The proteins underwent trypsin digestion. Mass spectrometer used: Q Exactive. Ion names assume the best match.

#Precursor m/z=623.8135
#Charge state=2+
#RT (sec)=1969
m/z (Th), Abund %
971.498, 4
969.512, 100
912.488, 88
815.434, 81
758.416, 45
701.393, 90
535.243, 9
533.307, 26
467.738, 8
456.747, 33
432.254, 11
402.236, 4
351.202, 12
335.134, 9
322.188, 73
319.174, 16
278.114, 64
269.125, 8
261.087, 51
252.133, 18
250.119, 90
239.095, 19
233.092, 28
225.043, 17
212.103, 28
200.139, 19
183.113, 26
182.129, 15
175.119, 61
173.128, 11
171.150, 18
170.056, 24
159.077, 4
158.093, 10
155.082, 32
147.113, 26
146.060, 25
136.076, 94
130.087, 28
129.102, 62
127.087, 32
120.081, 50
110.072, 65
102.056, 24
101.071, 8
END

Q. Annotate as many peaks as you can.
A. 175.119 y1+ +R | 319.174 y3+ +SG | 432.254 y4+ +I | 533.307 y5+ +T | 701.393 y7+ +PA | 351.202 y7++ | 758.416 y8+ +G | 815.434 y9+ +G | 912.488 y10+ +P | 456.747 y10++ | 969.512 y11+ +G | 278.114 b2+ +NY | 335.134 b3+ +G | 158.093 y1-NH3+ | 261.087 b2-NH3+ | 250.119 a2+ | 127.087 int(GP-CO) | 155.082 int(GP) | 212.103 int(GPG) | 269.125 int(GPGG) | 136.076 imm Y

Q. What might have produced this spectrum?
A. NYGPGGPATISGR
Conf.: 0.99

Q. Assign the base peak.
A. m/z 969.512: y11+, the last 11 residues (GPGGPATISGR), charge 1+.

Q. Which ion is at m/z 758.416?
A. The m/z 758.416 peak is y8+, meaning the last 8 residues (GPATISGR), charge 1+.